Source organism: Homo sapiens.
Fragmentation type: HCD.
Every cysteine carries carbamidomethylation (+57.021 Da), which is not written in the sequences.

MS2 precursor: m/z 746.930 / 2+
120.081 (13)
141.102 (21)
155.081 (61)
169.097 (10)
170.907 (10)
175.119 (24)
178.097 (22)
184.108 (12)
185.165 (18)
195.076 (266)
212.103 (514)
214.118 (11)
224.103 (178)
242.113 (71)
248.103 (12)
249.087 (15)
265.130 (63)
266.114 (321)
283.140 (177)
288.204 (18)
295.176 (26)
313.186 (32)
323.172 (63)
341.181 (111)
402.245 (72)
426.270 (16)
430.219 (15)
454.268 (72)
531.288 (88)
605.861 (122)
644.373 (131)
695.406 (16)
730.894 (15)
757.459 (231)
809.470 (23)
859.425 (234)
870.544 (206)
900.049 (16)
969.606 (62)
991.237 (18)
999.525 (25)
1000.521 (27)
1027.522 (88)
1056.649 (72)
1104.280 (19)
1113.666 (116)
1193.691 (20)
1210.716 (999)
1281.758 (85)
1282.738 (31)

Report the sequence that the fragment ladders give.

The precursor has m/z 746.930 and charge 2+, which gives a neutral mass of 1491.845 Da.

y series, reading in from the C-terminus, initial value water plus a proton (19.018):
y1 175.119: +156.101 = R
y2 288.204: +113.085 = L/I
y3 402.245: +114.041 = N
y4 531.288: +129.043 = E
y5 644.373: +113.085 = L/I
y6 757.459: +113.086 = L/I
y7 870.544: +113.085 = L/I
y8 969.606: +99.062 = V
y9 1056.649: +87.043 = S
y10 1113.666: +57.017 = G
y11 1210.716: +97.050 = P
y12 1281.758: +71.042 = A
Mass difference, last y ion to MH+: 211.09 = a gap (could be N + P, in either order)

b series (read from the N-terminus; start 1.007, a proton):
b2 212.103: +211.096 = a gap (could be N + P, in either order)
b3 283.140: +71.037 = A

These singly charged ions give only part of the sequence: [gap 211.096]APGSVLLLENLR. L = Leu or Ile.

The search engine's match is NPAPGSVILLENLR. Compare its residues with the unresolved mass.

211.096 = NP (calculated 211.096)
The whole peptide comes to 1491.841 Da, against 1491.845 measured.

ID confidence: very high
Fragment matches: 141.102 -> internal PA-CO | 155.081 -> internal PG | 169.097 -> internal PA | 175.119 -> y1 | 184.108 -> a2 | 195.076 -> b2-NH3 | 212.103 -> b2 | 224.103 -> internal PGS-H2O | 242.113 -> internal PGS | 265.130 -> b3-H2O | 266.114 -> b3-NH3 | 283.140 -> b3 | 288.204 -> y2 | 323.172 -> internal PAPG | 341.181 -> internal PGSV | 402.245 -> y3 | 454.268 -> internal PGSVI | 531.288 -> y4 | 605.861 -> y11^2 | 644.373 -> y5 | 757.459 -> y6 | 870.544 -> y7 | 969.606 -> y8 | 1056.649 -> y9 | 1113.666 -> y10 | 1193.691 -> y11-NH3 | 1210.716 -> y11 | 1281.758 -> y12